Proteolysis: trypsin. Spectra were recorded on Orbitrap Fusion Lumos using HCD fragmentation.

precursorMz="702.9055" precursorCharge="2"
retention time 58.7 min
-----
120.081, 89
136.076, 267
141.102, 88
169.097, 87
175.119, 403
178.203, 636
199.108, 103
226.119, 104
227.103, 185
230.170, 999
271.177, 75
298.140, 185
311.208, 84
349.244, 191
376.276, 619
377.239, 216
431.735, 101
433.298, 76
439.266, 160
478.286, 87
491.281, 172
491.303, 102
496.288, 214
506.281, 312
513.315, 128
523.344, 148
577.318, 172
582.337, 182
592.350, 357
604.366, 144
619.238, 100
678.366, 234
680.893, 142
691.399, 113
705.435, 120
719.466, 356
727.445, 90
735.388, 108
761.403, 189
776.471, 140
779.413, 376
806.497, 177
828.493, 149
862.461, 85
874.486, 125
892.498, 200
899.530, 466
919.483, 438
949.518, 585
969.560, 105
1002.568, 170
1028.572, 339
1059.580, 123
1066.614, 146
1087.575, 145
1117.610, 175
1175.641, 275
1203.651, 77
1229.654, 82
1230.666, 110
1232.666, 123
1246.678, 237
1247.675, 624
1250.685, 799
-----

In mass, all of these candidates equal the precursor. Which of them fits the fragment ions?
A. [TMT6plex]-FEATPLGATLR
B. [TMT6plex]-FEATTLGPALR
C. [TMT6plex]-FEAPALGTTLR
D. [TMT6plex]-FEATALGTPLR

Option B, [TMT6plex]-FEATTLGPALR.

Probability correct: 99%
Interpreted peaks: 120.081 is imm(F), 175.119 is y1, 226.119 is internal GPA, 230.170 is whole tag, 271.177 is y2-NH3, 349.244 is a1, 377.239 is b1, 439.266 is y4-NH3, 478.286 is a2, 496.288 is y5-NH3, 506.281 is b2, 513.315 is y5, 577.318 is b3, 678.366 is b4, 727.445 is y7, 761.403 is b5-H2O, 779.413 is b5, 828.493 is y8, 874.486 is b6-H2O, 892.498 is b6, 899.530 is y9, 949.518 is b7, 1028.572 is y10, 1117.610 is b9